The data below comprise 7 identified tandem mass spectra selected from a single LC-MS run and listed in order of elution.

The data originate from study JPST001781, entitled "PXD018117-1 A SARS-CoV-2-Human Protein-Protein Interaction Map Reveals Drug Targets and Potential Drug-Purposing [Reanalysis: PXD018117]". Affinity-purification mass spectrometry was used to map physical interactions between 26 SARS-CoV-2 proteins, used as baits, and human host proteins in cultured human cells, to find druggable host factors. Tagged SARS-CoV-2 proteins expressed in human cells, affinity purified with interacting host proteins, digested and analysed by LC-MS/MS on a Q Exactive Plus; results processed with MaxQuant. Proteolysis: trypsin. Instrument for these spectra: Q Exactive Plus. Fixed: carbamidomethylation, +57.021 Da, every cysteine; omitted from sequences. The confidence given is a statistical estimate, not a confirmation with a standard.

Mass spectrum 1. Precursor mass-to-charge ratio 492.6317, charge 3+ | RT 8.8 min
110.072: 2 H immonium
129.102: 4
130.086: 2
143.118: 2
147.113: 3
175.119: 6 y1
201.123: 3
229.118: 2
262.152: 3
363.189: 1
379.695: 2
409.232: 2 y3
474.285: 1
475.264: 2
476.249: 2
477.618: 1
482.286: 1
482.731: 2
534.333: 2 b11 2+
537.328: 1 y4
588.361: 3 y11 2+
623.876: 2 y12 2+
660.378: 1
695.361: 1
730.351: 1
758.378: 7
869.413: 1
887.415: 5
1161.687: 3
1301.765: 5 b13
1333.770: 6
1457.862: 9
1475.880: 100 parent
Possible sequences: {"KTAPSIGGVKKPHR": "90%"}

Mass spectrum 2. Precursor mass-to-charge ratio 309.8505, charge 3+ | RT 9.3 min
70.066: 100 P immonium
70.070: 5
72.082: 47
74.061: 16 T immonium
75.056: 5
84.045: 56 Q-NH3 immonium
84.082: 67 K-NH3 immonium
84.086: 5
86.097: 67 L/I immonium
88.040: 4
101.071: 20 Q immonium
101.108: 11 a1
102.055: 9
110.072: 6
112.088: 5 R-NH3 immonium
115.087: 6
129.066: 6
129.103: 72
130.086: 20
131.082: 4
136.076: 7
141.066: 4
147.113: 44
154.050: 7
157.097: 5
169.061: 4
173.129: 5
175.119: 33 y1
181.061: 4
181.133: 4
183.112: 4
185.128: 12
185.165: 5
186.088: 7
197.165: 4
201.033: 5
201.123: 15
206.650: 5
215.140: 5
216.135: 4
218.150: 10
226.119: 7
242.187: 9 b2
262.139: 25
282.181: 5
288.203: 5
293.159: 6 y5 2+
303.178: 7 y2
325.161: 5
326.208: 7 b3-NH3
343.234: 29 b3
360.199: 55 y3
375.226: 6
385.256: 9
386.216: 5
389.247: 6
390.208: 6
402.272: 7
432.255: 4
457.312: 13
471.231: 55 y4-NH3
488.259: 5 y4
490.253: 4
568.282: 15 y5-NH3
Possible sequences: {"KLTPQGQR": "99%"}

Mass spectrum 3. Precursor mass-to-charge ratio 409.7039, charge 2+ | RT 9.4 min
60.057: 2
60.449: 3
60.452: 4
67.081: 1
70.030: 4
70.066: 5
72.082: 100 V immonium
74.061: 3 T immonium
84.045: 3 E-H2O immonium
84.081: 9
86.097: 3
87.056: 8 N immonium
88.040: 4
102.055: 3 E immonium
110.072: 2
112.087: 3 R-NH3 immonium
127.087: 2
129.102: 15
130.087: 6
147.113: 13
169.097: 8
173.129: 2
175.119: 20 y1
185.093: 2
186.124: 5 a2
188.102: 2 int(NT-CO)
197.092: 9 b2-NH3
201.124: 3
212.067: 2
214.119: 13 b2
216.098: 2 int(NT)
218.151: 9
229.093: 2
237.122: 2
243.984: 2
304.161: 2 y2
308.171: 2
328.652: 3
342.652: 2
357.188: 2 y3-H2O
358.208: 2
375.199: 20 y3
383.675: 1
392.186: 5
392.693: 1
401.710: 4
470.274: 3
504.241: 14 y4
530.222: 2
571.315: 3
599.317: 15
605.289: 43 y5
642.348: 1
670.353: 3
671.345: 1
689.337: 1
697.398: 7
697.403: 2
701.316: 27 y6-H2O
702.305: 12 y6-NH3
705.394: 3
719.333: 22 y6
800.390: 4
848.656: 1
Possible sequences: {"VNTEAER": "99%"}

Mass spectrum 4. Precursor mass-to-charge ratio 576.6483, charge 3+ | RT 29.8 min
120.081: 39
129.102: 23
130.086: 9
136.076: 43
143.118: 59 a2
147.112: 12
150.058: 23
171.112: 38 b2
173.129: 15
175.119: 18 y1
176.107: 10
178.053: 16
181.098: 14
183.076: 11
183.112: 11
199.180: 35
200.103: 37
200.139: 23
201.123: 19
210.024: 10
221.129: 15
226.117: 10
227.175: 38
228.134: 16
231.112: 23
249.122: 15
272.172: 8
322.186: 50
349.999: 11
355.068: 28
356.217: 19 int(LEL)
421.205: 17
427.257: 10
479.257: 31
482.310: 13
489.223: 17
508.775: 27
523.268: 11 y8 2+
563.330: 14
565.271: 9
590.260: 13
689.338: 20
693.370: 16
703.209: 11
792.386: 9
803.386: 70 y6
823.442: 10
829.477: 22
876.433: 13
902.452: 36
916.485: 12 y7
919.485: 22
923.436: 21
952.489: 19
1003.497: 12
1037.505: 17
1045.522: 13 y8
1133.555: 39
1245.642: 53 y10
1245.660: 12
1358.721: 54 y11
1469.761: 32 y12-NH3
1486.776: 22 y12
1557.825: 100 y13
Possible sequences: {"AVAQLSLELEKEQNR": "99%"}

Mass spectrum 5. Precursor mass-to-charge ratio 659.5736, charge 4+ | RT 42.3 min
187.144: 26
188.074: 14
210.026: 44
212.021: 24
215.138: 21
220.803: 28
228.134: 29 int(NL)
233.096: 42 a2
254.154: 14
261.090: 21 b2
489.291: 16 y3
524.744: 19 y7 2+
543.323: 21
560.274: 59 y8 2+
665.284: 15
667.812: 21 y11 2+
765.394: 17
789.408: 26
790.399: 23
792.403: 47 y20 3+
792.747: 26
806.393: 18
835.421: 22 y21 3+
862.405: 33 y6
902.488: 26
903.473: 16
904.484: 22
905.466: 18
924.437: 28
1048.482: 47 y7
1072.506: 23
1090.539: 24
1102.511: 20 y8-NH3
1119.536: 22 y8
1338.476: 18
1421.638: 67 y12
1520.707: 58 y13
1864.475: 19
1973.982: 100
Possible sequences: {"MEQFRPNLVVSGASAWEEDRWK": "90%"}

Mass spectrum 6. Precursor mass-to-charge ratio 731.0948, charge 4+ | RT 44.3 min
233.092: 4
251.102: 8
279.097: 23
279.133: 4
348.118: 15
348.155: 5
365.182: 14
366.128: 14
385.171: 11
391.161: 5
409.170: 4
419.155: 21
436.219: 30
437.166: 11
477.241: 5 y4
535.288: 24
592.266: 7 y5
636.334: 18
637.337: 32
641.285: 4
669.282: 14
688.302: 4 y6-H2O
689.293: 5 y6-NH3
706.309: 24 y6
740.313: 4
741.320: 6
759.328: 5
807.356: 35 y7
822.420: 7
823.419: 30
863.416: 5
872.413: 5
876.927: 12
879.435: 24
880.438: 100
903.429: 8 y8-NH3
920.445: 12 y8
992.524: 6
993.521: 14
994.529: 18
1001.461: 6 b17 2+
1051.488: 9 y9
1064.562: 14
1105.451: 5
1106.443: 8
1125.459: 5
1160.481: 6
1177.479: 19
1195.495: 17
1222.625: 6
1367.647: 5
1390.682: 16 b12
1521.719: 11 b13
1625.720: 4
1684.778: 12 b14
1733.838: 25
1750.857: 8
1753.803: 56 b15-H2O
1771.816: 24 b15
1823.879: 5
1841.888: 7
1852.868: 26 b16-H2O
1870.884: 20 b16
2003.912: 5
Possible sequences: {"KLHDELTGHMLDMYSVMLTNDNTSR": "90%"}

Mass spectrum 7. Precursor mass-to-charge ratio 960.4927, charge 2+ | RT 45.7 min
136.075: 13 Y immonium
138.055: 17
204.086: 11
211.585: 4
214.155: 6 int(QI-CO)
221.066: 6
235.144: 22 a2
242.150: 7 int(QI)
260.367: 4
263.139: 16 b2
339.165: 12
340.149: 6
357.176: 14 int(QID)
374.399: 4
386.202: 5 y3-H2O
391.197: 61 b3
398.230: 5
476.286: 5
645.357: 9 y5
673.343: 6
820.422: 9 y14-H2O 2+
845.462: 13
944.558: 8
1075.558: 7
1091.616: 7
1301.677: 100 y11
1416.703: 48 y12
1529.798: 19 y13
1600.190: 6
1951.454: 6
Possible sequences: {"YVQIDPEMVTVQLEQK": "90%"}